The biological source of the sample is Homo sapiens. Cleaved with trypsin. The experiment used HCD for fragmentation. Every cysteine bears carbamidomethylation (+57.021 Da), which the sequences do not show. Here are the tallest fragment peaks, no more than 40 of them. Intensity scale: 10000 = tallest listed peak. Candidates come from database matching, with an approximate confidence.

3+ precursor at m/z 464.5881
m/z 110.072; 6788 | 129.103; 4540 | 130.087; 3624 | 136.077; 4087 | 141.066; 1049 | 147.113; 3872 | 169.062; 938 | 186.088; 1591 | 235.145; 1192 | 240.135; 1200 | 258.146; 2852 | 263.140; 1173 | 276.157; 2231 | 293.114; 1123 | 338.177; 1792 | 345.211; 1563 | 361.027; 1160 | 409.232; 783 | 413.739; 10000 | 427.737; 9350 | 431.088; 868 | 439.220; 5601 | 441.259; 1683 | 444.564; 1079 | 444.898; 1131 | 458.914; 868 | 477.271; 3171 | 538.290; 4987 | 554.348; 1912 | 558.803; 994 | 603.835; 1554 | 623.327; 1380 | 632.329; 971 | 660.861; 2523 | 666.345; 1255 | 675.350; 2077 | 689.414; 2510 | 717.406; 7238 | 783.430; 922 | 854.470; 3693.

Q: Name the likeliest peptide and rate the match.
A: ANVRLYHVYEK
Conf.: secure

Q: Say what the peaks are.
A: 110.07: H immonium, 129.10: y1-H2O, 130.09: y1-NH3, 136.08: Y immonium, 147.11: y1, 169.06: b2-NH3, 186.09: b2, 235.15: int(VY-CO), 258.15: y2-H2O, 263.14: int(VY), 276.16: y2, 293.11: int(YE), 338.18: y5++, 427.74: b7++, 439.22: y3, 441.26: b4, 458.91: p-NH3+++, 477.27: b8++, 538.29: y4, 554.35: b5, 558.80: b9++, 603.84: y9++, 623.33: b10++, 660.86: y10++, 675.35: y5, 689.41: a6, 717.41: b6, 854.47: b7

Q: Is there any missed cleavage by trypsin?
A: 1, after R4.

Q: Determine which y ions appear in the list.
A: y1, y2, y3, y4, y5, y9 and y10.